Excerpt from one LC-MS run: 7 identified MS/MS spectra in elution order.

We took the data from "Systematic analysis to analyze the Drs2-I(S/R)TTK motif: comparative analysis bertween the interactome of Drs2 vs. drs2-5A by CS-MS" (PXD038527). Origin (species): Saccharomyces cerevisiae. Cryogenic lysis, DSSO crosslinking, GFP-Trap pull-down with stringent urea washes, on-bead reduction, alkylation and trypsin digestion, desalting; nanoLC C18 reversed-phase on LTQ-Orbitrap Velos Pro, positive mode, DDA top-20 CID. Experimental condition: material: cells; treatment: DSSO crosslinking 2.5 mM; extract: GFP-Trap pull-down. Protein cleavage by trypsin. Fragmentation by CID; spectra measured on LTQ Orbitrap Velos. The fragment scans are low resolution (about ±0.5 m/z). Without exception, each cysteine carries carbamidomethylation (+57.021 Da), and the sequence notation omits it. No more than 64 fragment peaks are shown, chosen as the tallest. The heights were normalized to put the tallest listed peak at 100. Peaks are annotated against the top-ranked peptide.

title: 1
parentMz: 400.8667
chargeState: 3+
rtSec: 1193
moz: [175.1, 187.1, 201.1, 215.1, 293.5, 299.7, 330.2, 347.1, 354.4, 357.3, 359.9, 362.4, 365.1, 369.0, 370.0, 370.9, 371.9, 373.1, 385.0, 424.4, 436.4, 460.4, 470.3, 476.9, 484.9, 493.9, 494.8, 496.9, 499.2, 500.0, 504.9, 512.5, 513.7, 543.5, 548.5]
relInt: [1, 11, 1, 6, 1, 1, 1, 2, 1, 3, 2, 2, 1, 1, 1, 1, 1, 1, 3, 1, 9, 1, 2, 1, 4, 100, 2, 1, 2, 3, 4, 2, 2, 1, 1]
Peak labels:
- y9^2, 493.9
- a2, 187.1
- y8^2, 436.4
- b2, 215.1
- y9-18^2, 484.9
- y6^2, 357.3
ID: DVDSAPRPSEK
Probability correct: 0.99
Other possibilities: none close

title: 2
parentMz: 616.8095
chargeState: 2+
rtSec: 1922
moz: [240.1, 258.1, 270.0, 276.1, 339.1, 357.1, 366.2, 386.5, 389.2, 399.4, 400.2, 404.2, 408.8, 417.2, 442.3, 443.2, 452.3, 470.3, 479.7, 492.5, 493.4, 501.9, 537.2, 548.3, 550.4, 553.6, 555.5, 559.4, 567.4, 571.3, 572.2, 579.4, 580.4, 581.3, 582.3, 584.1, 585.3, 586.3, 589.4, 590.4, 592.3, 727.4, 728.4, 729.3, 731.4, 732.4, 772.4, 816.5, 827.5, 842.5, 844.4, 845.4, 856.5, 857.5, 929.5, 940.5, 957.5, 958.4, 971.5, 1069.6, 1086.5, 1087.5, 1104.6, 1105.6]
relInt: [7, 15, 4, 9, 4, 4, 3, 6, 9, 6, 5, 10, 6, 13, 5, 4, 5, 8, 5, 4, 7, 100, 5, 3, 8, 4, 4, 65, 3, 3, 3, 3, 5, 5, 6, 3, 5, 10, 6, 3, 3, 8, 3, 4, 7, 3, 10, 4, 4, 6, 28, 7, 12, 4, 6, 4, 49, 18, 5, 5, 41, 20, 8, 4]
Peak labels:
- y8^2, 501.9
- y9^2, 559.4
- b8, 957.5
- b9, 1086.5
- b7, 844.4
- b9 M+1, 1087.5
- b8 M+1, 958.4
- y2-18, 258.1
- y6, 772.4
- y3, 389.2
- y2, 276.1
- b7 M+1, 845.4
- b6, 731.4
- b6 M+1, 732.4
ID: DDTERNLLEK
Probability correct: 0.99
Other possibilities: none close

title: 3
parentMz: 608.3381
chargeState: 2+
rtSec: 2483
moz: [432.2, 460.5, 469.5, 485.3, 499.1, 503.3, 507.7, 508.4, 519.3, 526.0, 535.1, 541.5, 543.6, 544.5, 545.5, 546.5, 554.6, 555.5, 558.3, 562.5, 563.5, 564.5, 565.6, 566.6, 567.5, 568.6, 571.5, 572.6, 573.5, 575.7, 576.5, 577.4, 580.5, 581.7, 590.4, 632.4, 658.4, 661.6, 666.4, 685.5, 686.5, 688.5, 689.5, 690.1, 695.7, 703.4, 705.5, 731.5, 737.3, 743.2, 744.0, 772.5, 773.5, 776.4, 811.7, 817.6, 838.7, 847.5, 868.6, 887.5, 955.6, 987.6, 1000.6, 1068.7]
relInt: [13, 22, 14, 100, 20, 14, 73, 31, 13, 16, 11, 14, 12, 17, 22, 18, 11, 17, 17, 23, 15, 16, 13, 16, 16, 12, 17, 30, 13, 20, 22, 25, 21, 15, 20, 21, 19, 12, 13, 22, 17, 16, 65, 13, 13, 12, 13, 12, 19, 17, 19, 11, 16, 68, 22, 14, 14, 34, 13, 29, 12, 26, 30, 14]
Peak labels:
- y8, 1000.6
- y7, 887.5
- y4, 545.5
- y5, 658.4
- b5, 558.3
- y6, 773.5
- y3, 432.2
ID: SKLNDLLEQR
Probability correct: 0.90
Other possibilities: none close

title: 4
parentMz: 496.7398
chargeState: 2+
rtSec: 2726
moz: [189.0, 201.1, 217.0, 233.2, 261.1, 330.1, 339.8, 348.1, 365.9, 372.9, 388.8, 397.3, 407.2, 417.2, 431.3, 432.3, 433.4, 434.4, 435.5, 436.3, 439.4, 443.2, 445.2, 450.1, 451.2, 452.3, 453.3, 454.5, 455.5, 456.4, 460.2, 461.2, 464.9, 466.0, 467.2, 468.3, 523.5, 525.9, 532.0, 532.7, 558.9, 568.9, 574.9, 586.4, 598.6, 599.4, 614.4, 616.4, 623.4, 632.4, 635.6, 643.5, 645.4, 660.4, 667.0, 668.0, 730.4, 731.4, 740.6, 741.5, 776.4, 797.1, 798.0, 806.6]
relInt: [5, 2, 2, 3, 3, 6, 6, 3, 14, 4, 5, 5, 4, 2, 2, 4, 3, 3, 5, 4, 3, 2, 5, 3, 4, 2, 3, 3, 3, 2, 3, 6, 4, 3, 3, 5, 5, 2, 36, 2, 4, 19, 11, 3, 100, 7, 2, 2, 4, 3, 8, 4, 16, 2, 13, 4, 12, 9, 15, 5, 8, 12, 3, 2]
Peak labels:
- y4, 532.0
- y5, 645.4
- y6, 776.4
- b3-18, 330.1
- b4, 461.2
- a2, 189.0
- b3, 348.1
- b4-18, 443.2
- b2, 217.0
- y3, 417.2
ID: DTMIDELR
Probability correct: 0.98
Other possibilities: none close

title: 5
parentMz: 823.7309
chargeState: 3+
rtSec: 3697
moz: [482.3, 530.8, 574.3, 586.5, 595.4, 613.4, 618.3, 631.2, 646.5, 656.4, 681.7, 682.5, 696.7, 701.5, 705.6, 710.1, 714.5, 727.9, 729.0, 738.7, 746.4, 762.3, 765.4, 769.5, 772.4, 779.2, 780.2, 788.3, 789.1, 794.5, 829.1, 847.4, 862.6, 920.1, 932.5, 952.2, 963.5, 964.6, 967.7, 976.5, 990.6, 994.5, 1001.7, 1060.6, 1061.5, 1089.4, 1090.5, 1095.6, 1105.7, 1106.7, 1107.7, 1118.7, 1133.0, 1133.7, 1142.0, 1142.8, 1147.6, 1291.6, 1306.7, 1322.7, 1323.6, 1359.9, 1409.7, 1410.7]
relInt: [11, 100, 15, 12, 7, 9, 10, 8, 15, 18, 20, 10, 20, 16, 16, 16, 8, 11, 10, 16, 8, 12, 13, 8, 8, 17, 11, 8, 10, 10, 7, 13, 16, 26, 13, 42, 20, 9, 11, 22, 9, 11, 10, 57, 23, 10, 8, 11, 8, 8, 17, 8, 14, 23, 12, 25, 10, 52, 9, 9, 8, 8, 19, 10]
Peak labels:
- y9^2, 530.8
- y9, 1060.6
- y16^2, 920.1
- y9 M+1, 1061.5
- y17^2 or b9-18, 976.5
- y8, 963.5
- b13, 1409.7
- b10, 1107.7
- b13^2, 705.6
- y15^2, 862.6
- y13^2, 738.7
- y10^2, 574.3
- b8, 847.4
- y6, 765.4
- y20^2, 1142.0
- b9, 994.5
- y8^2, 482.3
- b13 M+1, 1410.7
- y5, 618.3
- y10, 1147.6
- b6-18, 613.4
- b18^2, 990.6
- y8 M+1, 964.6
- b12, 1322.7
- b6, 631.2
- b7, 746.4
- b20^2, 1118.7
- b12 M+1, 1323.6
ID: SVSDELDTFLSQSPPTFQQQSK
Probability correct: 0.99
Other possibilities: none close

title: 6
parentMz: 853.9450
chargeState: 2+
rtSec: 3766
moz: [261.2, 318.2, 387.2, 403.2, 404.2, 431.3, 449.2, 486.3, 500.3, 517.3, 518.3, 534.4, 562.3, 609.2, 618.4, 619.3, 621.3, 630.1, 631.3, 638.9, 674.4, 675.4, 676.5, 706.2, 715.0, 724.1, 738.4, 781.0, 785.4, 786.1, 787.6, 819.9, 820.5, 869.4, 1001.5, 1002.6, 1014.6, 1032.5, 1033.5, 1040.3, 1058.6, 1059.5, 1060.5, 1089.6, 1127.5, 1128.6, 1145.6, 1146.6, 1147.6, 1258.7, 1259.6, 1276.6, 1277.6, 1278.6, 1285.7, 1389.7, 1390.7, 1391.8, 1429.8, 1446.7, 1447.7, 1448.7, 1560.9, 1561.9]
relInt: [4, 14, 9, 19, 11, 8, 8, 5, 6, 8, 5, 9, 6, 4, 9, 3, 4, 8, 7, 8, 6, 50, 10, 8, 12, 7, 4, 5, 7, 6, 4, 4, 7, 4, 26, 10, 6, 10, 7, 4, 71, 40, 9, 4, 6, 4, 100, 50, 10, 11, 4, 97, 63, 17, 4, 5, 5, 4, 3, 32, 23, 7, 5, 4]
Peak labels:
- y11, 1145.6
- y12, 1276.6
- y10, 1058.6
- y12 M+1, 1277.6
- y7, 675.4
- y11 M+1, 1146.6
- y10 M+1, 1059.5
- y14, 1446.7
- y9, 1001.5
- b14, 1447.7
- a4, 403.2
- b3, 318.2
- y14-18^2, 715.0
- y12-18, 1258.7
- y9 M+1, 1002.6
- y7 M+1, 676.5
- b9, 1032.5
- y6, 618.4
- a5, 534.4
- y4-17, 387.2
- y5, 517.3
- y12-18^2, 630.1
- y12^2, 638.9
- b4, 431.3
- b14 M+1, 1448.7
- b9 M+1, 1033.5
- y14^2, 724.1
- b6-18, 631.3
- y8-18, 820.5
- b9-18, 1014.6
- y5-17, 500.3
- b5, 562.3
- y11-18, 1127.5
- y13, 1389.7
- b15, 1560.9
- a6, 621.3
- b15 M+1, 1561.9
- b2, 261.2
- b10, 1089.6
- b12-18, 1285.7
- b8, 869.4
- y6 M+1, 619.3
ID: FIGIMSGYYGTLSGLK
Probability correct: 0.99
Other possibilities: none close

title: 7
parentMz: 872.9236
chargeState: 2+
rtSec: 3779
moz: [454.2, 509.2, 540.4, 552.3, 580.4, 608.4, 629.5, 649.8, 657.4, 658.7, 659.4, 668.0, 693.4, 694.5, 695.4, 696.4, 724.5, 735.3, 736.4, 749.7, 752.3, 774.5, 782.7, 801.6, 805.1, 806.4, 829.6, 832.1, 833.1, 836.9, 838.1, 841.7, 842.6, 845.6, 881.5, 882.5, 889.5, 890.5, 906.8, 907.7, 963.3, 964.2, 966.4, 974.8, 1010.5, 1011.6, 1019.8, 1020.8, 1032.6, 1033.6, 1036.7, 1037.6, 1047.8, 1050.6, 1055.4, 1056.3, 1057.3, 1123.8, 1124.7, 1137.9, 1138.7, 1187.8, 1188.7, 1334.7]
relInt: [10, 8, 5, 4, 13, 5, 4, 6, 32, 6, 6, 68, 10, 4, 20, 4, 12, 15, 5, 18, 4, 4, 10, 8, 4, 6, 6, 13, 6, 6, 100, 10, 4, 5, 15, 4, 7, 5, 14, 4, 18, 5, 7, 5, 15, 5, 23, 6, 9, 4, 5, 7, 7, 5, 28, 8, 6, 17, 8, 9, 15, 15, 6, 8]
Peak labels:
- y13^2, 668.0
- y7, 695.4
- y11, 1123.8
- y9, 881.5
- b6, 735.3
- y10, 1010.5
- y14^2, 724.5
- b9-18, 1032.6
- y11 M+1, 1124.7
- y13, 1334.7
- b6 M+1, 736.4
- y10 M+1, 1011.6
- y6, 608.4
- b9, 1050.6
- y7 M+1, 696.4
- y9 M+1, 882.5
ID: [Gln->pyro-Glu]-QWLPNLESVSSSTGEK
Probability correct: 0.90
Other possibilities: none close